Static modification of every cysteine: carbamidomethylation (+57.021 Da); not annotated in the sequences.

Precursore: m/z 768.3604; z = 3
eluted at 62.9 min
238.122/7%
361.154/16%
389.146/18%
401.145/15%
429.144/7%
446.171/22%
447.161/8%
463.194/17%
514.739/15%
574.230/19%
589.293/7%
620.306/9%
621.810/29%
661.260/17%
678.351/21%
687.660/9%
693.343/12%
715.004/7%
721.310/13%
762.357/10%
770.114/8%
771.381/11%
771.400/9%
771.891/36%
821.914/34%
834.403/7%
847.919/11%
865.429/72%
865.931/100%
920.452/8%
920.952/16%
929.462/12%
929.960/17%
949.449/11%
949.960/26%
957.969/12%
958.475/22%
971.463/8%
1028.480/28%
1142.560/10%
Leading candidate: (pyro)-ENYGQSTWITLGHLDQDSTR - medium, 75% / something unlisted - very low, 25%
Peak identities: 361.154 [y6^2], 389.146 [b3], 429.144 [b4-NH3], 446.171 [b4], 463.194 [int NYGQ], 514.739 [y9^2], 574.230 [b5], 621.810 [y11^2], 661.260 [b6], 678.351 [y12^2], 721.310 [y6], 762.357 [parent-H2O^3], 771.381 [y13^2], 821.914 [y14^2], 834.403 [y7], 865.429 [y15^2], 865.931 [y15^2 iso1], 920.452 [y16-H2O^2], 920.952 [y16-NH3^2], 929.462 [y16^2], 929.960 [y16^2 iso1], 949.449 [y17-NH3^2], 957.969 [y17^2], 958.475 [y17^2 iso1], 971.463 [y8], 1028.480 [y9]

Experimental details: The origin of the sample is Adineta vaga. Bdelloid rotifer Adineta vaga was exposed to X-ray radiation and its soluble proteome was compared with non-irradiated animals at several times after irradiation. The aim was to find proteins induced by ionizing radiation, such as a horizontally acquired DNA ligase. The sample: material: whole animal soluble protein extract. The enzyme used for digestion was trypsin. Data were collected on timsTOF Pro.